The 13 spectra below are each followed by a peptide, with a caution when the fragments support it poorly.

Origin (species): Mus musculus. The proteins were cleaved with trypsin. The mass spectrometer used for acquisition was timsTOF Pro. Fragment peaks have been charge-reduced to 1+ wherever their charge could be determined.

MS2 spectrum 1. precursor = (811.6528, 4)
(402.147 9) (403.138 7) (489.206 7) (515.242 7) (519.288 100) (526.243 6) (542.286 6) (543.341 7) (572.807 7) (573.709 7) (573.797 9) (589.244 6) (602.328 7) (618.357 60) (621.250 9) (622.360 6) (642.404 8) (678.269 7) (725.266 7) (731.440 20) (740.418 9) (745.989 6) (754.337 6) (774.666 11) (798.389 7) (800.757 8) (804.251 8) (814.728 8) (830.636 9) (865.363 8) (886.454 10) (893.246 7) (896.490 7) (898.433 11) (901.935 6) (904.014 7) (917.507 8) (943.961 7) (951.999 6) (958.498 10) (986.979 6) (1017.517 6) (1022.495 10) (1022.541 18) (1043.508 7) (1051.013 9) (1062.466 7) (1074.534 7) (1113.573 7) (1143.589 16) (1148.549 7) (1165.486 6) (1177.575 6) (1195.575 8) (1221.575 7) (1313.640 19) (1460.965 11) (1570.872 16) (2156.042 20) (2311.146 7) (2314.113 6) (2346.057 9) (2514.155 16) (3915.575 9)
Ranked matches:
1. KFPAVVNC[Carbamidomethyl]TAINWFHEWPEDALVSVSAR (probable)
Protein match: Dynein axonemal heavy chain 17 (Dnah17, Q69Z23)
Residues: 2928-2955
Residues whose order the peaks leave open: K1-V6, N7-T9, I11-F14, H15-W17, P18-E19, S24-R28
Marked peaks: {"519.288": "y5+", "618.357": "y6+ +V", "731.440": "y7+ +L", "917.507": "y9+ +DA", "1143.589": "y11+ +PE", "798.389": "y14++ +HEW", "2156.042": "y18+", "642.404": "b6+", "1017.517": "b9+ +NC[Carbamidomethyl]T", "1051.013": "b17++", "1221.575": "b20++ +PED", "814.728": "b20+++", "1313.640": "b22++ +AL", "2311.146": "y20-NH3+"}

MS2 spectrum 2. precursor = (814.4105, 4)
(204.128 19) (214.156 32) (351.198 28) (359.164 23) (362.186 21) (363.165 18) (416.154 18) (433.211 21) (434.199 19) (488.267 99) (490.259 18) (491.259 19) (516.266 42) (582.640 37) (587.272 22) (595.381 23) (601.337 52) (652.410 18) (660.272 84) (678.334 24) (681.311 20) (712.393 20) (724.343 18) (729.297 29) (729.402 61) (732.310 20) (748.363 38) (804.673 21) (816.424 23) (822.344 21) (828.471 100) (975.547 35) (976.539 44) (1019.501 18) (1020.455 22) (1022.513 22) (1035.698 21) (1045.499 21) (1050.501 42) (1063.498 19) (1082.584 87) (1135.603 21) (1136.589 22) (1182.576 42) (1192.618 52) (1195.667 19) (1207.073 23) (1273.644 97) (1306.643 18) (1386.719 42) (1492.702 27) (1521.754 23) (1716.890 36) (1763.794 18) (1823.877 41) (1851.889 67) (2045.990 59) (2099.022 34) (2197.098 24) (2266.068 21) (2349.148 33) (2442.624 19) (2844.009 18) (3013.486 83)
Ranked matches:
1. QIFGQTTIHQHIPFNWDSEFVQLHFGK (probable)
Protein match: Electrogenic aspartate/glutamate antiporter SLC25A13, mitochondrial (Slc25a13, Q9QXX4)
Residues: 114-140
Residues whose order the peaks leave open: Q1-I2, F3-N15, D17-E19, F25-K27
Marked peaks: {"351.198": "y3+ +FGK", "488.267": "y4+ +H", "601.337": "y5+ +L", "729.402": "y6+ +Q", "828.471": "y7+ +V", "975.547": "y8+ +F", "1306.643": "y11+ +DSE", "1492.702": "y12+ +W", "3013.486": "y25+", "2349.148": "y19-NH3+", "1136.589": "b10-H2O+", "1273.644": "b11-H2O+", "1386.719": "b12-H2O+", "816.424": "b14-NH3++", "2045.990": "b17-H2O+", "214.156": "a2+", "416.154": "internal NWD", "516.266": "internal IHQH", "660.272": "internal PFNWD"}

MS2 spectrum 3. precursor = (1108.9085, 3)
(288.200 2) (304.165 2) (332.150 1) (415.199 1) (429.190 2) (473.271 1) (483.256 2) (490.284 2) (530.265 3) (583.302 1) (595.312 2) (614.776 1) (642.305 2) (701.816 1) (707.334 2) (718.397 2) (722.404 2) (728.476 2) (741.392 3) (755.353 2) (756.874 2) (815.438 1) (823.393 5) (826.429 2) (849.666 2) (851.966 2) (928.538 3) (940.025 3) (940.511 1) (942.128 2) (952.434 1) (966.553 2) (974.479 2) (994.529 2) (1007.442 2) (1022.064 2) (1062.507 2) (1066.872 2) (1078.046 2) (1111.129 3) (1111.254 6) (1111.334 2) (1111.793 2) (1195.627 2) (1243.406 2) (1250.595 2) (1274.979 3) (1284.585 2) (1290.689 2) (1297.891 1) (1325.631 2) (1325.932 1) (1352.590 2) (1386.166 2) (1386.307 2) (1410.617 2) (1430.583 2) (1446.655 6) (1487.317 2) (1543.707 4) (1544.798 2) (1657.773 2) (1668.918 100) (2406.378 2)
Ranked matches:
1. MTVPTPGQDQVEYPIPPAISFQPLDLELTK (probable)
Protein match: Leucine rich repeat containing 37A (Lrrc37a, B1AWG4)
Residues: 1217-1246
Residues whose order the peaks leave open: M1-T5, P6-Y13, P16-I19, S20-Q22, P23-L24, D25-L26, E27-K30
Marked peaks: {"490.284": "y4+", "718.397": "y6+ +DL", "928.538": "y8+ +PL", "1290.689": "y11+ +SFQ", "1668.918": "y15+", "940.025": "y17++ +PI", "530.265": "b5+", "1446.655": "b13+", "1543.707": "b14+ +P", "304.165": "a3+"}

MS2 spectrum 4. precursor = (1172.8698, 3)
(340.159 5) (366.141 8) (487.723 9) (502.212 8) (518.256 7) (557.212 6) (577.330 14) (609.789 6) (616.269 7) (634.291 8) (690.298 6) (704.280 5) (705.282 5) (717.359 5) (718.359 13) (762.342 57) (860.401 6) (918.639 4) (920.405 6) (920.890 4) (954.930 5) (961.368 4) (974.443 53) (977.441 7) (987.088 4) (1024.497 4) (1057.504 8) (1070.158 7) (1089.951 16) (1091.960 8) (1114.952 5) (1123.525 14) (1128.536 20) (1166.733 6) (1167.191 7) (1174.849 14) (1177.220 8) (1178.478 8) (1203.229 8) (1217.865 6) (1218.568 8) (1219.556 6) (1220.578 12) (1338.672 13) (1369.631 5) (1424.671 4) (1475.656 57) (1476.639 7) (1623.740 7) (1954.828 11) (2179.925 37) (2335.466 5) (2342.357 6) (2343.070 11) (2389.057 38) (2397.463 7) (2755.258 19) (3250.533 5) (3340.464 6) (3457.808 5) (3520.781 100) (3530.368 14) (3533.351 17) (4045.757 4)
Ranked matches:
1. EPPYFQPPTAPLPQNGC[Carbamidomethyl]FPC[Carbamidomethyl]PFPC[Carbamidomethyl]QAQQSR (probable)
Protein match: Alpha-N-acetylgalactosaminide alpha-2,6-sialyltransferase 2 (St6galnac2, C0J8I2)
Residues: 154-183
Residues whose order the peaks leave open: E1-F5, P7-T9, P11-L12, P13-N15, G16-F18, P19-C20, P21-F22, P23-C24, Q25-R30
Marked peaks: {"717.359": "y6+", "974.443": "y8+ +PC[Carbamidomethyl]", "487.723": "y8++", "1218.568": "y10+ +PF", "609.789": "y10++", "1475.656": "y12+ +PC[Carbamidomethyl]", "920.405": "y15++ +GC[Carbamidomethyl]F", "1089.951": "y18++ +PQN", "2389.057": "y20+ +PL", "2755.258": "y24+", "634.291": "b5+", "762.342": "b6+ +Q", "1057.504": "b9+ +PPT", "1128.536": "b10+ +A", "1338.672": "b12+ +PL", "1369.631": "y24-NH3++", "616.269": "b5-H2O+", "1167.191": "prec-NH3+++", "340.159": "internal PQN", "502.212": "internal FPC[Carbamidomethyl]P", "557.212": "internal PQNGC[Carbamidomethyl]", "577.330": "internal PPTAPL", "704.280": "internal PQNGC[Carbamidomethyl]F"}

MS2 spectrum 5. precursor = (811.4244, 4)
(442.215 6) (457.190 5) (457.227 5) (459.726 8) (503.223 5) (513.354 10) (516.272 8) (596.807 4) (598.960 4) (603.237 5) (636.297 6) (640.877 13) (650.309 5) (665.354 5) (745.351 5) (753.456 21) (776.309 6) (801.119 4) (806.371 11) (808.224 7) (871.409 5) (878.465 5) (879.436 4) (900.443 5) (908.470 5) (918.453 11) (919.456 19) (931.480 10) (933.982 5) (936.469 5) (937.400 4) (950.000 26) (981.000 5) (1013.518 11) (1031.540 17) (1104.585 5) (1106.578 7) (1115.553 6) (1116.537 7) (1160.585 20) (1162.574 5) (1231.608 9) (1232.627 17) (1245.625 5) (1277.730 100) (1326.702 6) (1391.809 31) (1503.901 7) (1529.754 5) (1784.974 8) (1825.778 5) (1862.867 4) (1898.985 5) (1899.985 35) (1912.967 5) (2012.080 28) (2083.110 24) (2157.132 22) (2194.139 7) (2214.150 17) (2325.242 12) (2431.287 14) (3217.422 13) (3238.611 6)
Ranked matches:
1. SMIQAMRQLTAVPMGKTHVMGNLVALLQM[Oxidation]G (uncertain)
2. SMIQAMRQLTAVPMGKTHVM[Oxidation]GNLVALLQMG (outside chance)
The site of the modification is ambiguous.
Marked peaks (first sequence): {"1031.540": "y10+", "1162.574": "y11+ +M", "908.470": "y17++", "1912.967": "y18+ +P", "2012.080": "y19+ +V", "2083.110": "y20+ +A", "1160.585": "b10+", "1231.608": "b11+ +A", "1106.578": "b20++", "442.215": "b4-H2O+", "2194.139": "b20-H2O+"}

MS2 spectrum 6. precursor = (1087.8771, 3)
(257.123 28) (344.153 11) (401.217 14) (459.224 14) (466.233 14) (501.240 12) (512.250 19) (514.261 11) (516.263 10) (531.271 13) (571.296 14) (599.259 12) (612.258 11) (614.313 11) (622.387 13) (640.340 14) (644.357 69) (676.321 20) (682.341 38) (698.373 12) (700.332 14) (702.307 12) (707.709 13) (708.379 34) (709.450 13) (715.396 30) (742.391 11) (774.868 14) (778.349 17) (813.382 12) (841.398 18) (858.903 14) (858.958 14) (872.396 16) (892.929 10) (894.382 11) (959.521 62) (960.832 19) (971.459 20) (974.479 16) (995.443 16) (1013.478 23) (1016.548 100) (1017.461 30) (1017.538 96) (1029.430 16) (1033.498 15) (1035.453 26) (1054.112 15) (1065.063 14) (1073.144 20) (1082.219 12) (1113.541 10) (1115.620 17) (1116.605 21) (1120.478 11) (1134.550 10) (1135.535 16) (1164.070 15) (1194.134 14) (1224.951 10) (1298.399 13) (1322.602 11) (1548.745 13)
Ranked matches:
1. EALDNTVEYVAQNTPAMWLVGPFAPGITEK (probable)
Protein match: Perilipin-3 (Plin3, Q9DBG5)
Residues: 403-432
Residues whose order the peaks leave open: E1-E8, A11-T14, P15-L19, P22-F23, P25-K30
Marked peaks: {"644.357": "y6+", "715.396": "y7+ +A", "959.521": "y9+ +PF", "1016.548": "y10+ +G", "1115.620": "y11+ +V", "872.396": "b8+", "1035.453": "b9+ +Y", "1134.550": "b10+ +V", "1548.745": "b14+", "698.373": "y7-NH3+", "1017.461": "b9-H2O+", "1082.219": "prec-NH3+++", "401.217": "internal VGPF"}

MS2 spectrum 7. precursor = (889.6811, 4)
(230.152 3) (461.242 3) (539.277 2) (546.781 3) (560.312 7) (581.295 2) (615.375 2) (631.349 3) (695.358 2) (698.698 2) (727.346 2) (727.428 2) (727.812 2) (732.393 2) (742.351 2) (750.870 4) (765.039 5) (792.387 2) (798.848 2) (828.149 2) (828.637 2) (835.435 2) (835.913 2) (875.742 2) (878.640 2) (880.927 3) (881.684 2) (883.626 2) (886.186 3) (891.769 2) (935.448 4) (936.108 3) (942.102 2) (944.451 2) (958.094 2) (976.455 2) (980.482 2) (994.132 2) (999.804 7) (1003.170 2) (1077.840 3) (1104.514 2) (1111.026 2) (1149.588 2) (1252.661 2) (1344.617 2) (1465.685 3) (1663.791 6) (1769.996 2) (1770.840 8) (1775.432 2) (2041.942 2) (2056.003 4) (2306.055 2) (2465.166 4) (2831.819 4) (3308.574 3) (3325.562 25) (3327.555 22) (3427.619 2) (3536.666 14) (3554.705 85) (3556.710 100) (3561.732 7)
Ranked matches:
1. KTPWAAVNHSSASYSNWPGHLDSQTTTAVGSAAR (probable)
Protein match: Synemin (Synm, Q70IV5)
Residues: 362-395
Residues whose order the peaks leave open: P3-N8, H9-S10, S11-A12, S13-Y14, S15-W17, P18-G19, H20-D22, S23-T26, G30-R34
Marked peaks: {"461.242": "y5+", "560.312": "y6+ +V", "631.349": "y7+ +A", "732.393": "y8+ +T", "1149.588": "y12+", "2056.003": "y20+", "2306.055": "y22+ +SY", "1344.617": "y26++", "1663.791": "y32++", "3427.619": "y33+ +T", "230.152": "b2+ +KT", "546.781": "b10++", "750.870": "b14++", "944.451": "b17++ +SNW", "2041.942": "b19+ +PG", "942.102": "b26+++", "976.455": "y19-NH3++", "3308.574": "y32-H2O+", "581.295": "b11-H2O++", "742.351": "b14-NH3++", "935.448": "b17-H2O++"}

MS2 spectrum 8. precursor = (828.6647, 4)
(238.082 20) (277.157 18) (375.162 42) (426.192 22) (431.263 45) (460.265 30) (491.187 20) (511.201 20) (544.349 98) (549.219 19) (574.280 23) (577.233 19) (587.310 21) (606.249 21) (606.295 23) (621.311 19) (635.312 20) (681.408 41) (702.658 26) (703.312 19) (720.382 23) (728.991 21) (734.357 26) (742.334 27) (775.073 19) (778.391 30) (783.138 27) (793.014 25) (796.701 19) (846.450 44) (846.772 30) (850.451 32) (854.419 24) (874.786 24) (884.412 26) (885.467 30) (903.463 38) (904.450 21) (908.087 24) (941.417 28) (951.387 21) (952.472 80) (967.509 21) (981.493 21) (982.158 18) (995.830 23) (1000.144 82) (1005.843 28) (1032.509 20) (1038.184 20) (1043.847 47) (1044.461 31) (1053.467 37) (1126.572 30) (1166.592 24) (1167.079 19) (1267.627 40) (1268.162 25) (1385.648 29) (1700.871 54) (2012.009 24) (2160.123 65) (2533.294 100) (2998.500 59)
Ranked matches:
1. ALEGSFSSPNYPKPHPELAYC[Carbamidomethyl]VWHIQVGK (probable)
Protein match: CUB and zona pellucida-like domain-containing protein 1 (Cuzd1, P70412)
Residues: 160-188
Residues whose order the peaks leave open: A1-E3, G4-S8, P9-Y11, P12-K13, P14-H15, P16-Y20, C21-W23, Q26-K29
Marked peaks: {"431.263": "y4+", "544.349": "y5+ +I", "681.408": "y6+ +H", "1126.572": "y9+ +C[Carbamidomethyl]VW", "850.451": "y14++", "967.509": "y16++ +PH", "720.382": "y18+++ +PK", "2533.294": "y21+ +PNY", "2998.500": "y26+", "1000.144": "y26+++"}

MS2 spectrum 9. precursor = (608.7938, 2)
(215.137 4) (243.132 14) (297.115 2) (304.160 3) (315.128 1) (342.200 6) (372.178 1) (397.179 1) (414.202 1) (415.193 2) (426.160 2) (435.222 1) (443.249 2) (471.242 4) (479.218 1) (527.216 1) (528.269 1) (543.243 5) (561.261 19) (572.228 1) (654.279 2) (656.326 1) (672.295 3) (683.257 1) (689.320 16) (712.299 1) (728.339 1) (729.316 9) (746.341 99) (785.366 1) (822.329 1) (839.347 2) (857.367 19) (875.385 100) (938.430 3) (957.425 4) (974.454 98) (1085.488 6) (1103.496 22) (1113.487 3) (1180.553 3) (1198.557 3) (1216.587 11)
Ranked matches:
1. LEVEGQEQER (secure)
Protein match: Caldesmon 1 (Cald1, E9QA15)
Residues: 270-279
Residues whose order the peaks leave open: E9-R10
Marked peaks: {"304.160": "y2+ +ER", "561.261": "y4+ +EQ", "689.320": "y5+ +Q", "746.341": "y6+ +G", "875.385": "y7+ +E", "974.454": "y8+ +V", "1103.496": "y9+ +E", "243.132": "b2+ +LE", "342.200": "b3+ +V", "471.242": "b4+ +E", "528.269": "b5+ +G", "656.326": "b6+ +Q", "785.366": "b7+ +E", "414.202": "y3-H2O+", "415.193": "y3-NH3+", "543.243": "y4-H2O+", "672.295": "y5-NH3+", "728.339": "y6-H2O+", "729.316": "y6-NH3+", "857.367": "y7-H2O+", "957.425": "y8-NH3+", "479.218": "y8-NH3++", "1085.488": "y9-H2O+", "215.137": "a2+", "443.249": "a4+", "315.128": "internal EGQ"}

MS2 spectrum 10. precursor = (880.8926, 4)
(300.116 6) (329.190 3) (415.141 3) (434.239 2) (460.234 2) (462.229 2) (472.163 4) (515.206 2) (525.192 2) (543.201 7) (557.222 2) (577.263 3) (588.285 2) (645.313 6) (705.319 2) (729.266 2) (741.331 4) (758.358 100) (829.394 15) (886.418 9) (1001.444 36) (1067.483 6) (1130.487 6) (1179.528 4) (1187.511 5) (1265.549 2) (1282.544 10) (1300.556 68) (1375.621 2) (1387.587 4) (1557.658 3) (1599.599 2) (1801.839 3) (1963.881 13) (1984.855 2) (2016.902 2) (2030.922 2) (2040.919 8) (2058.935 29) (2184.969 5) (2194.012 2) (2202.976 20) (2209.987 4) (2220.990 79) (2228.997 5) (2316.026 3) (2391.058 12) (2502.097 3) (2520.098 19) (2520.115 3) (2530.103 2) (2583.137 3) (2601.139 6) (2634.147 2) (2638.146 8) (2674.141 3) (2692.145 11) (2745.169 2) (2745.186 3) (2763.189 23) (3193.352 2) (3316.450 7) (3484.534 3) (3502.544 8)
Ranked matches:
1. SENQLGSLGDTTAMGNRLC[Carbamidomethyl]C[Carbamidomethyl]GGTWSC[Carbamidomethyl]PSTFQK (uncertain)
Marked peaks: {"2058.935": "y17+", "2520.098": "y22+", "2692.145": "y24+ +GD", "829.394": "b8+", "886.418": "b9+ +G", "1001.444": "b10+ +D", "2040.919": "y17-H2O+", "2502.097": "y22-H2O+", "2674.141": "y24-H2O+"}

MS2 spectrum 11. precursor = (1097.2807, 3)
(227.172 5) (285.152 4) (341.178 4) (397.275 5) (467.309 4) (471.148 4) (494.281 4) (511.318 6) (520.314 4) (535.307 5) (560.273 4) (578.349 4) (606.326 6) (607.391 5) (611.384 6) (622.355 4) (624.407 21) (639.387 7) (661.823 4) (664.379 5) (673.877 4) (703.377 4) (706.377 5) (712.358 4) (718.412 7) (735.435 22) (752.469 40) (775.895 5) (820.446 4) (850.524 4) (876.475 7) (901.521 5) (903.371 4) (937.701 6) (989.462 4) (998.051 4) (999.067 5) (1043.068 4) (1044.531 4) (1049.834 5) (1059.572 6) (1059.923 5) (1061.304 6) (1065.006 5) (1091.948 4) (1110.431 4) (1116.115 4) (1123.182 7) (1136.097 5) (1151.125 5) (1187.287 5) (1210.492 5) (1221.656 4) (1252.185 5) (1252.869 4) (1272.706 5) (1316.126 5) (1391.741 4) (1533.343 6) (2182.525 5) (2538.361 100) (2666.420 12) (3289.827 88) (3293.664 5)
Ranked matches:
1. ILGNLLQPPNERPELPSGLYVLGLTGISGSGK (uncertain)
Marked peaks: {"706.377": "y8+", "876.475": "y10+ +GL", "2538.361": "y25+", "2666.420": "y26+ +Q", "227.172": "b2+ +IL", "511.318": "b5+ +GNL", "624.407": "b6+ +L", "752.469": "b7+ +Q", "1151.125": "b21++", "673.877": "y14-H2O++", "607.391": "b6-NH3+", "735.435": "b7-NH3+", "664.379": "b12-H2O++", "3289.827": "prec+"}

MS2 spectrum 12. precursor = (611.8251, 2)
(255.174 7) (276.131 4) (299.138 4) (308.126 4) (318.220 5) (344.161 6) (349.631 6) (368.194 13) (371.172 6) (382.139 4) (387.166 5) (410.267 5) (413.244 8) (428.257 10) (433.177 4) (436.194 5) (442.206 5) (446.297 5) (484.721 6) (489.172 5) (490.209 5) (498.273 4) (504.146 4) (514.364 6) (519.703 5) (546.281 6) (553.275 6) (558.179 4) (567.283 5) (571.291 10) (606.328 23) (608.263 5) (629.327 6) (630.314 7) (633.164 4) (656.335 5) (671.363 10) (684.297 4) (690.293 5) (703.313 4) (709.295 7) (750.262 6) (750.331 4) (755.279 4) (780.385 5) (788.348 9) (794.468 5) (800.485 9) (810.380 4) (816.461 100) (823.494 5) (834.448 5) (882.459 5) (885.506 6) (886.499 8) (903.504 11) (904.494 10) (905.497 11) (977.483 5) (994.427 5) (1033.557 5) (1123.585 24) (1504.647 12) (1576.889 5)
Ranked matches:
1. VGYSPLC[Carbamidomethyl]SLVK (secure)
Protein match: Stabilizer of axonemal microtubules 5 (Saxo5, G3XA23)
Residues: 233-243
Residues whose order the peaks leave open: G2-Y3, P5-L6, S8-L9, V10-K11
Marked peaks: {"446.297": "y4+", "606.328": "y5+ +C[Carbamidomethyl]", "816.461": "y7+ +PL", "903.504": "y8+ +S", "1123.585": "y10+ +GY", "977.483": "b9+", "308.126": "internal GYS", "571.291": "internal PLC[Carbamidomethyl]SL"}

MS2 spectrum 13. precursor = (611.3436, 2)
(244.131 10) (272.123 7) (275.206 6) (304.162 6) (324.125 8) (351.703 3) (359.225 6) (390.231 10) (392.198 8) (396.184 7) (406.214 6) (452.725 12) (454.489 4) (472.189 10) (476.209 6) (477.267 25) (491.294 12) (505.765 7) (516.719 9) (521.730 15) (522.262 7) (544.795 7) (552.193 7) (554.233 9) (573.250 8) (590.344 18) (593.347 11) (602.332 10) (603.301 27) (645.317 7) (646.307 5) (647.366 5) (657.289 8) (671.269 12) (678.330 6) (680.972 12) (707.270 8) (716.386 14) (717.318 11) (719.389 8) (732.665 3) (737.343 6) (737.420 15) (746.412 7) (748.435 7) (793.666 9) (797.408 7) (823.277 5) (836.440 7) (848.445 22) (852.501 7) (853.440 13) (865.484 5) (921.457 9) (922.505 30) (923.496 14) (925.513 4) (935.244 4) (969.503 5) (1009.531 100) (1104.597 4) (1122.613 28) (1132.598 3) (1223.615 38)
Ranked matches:
1. VISGQFLSDKK (secure)
Residues whose order the peaks leave open: none
Marked peaks: {"275.206": "y2+ +KK", "390.231": "y3+ +D", "477.267": "y4+ +S", "590.344": "y5+ +L", "737.420": "y6+ +F", "865.484": "y7+ +Q", "922.505": "y8+ +G", "1009.531": "y9+ +S", "1122.613": "y10+ +I", "848.445": "y7-NH3+", "1104.597": "y10-H2O+", "602.332": "prec-H2O++"}